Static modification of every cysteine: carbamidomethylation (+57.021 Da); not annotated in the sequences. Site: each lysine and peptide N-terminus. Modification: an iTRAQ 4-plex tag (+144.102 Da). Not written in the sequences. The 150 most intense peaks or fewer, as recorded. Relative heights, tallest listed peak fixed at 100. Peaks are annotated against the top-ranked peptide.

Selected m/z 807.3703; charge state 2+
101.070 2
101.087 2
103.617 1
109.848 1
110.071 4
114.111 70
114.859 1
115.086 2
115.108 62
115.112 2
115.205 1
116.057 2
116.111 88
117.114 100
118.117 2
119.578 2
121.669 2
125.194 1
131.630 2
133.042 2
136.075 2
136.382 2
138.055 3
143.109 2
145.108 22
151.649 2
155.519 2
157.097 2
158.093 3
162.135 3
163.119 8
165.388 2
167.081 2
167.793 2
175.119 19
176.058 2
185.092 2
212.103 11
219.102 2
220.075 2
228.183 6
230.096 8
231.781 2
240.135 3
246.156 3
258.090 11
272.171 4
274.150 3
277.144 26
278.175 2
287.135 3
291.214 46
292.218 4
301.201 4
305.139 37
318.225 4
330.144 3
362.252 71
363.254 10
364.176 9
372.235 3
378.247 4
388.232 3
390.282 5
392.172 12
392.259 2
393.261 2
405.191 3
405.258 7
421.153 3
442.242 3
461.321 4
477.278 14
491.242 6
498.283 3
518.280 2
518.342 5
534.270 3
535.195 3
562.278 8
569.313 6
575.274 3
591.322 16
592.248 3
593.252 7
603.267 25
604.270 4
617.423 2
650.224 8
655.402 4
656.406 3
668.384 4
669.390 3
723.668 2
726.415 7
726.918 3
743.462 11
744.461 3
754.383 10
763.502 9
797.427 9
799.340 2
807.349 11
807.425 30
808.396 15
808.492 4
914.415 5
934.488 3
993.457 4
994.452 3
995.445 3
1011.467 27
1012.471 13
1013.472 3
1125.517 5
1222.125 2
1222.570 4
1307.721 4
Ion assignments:
* 291.214 = y1 +K
* 362.252 = y2 +A
* 477.278 = y3 +D
* 591.322 = y4 +N
* 754.383 = y5 +Y
* 914.415 = y6 +C
* 1011.467 = y7 +P
* 1125.517 = y8 +N
* 1222.570 = y9 +P
* 305.139 = b1 +C
* 392.172 = b2 +S
* 603.267 = b4 +PN
* 993.457 = y7-H2O
* 277.144 = a1
* 364.176 = a2
* 575.274 = a4
* 157.097 = internal SP-CO
* 167.081 = internal SP-H2O
* 185.092 = internal SP
* 212.103 = internal PN
* 230.096 = internal PC-CO
* 258.090 = internal PC
* 421.153 = internal PCY
* 535.195 = internal NPCY
* 650.224 = internal PCYND
* 133.042 = imm C(cam)
* 136.075 = imm Y
* 145.108 = whole tag
* 114.111 = reporter ion
* 115.108 = reporter ion
* 115.112 = reporter ion
* 116.111 = reporter ion
* 117.114 = reporter ion
* 118.117 = reporter ion 13C
* 292.218 = y1 13C
* 363.254 = y2 13C
* 604.270 = b4 13C
* 994.452 = y7-H2O 13C
* 1012.471 = y7 13C
* 1013.472 = y7 13C2
Candidate sequences:
* CSPNPCYNDAK 0.99
Molecular formula: C61[13C]6H104N18[15N]2O22S2 | Precursor error: +2.7 ppm | Residues whose order the peaks leave open: none

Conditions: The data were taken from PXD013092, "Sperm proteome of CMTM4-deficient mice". Sampled organism(s): Mus musculus. enzyme=trypsin. For these measurements the instrument was Q Exactive.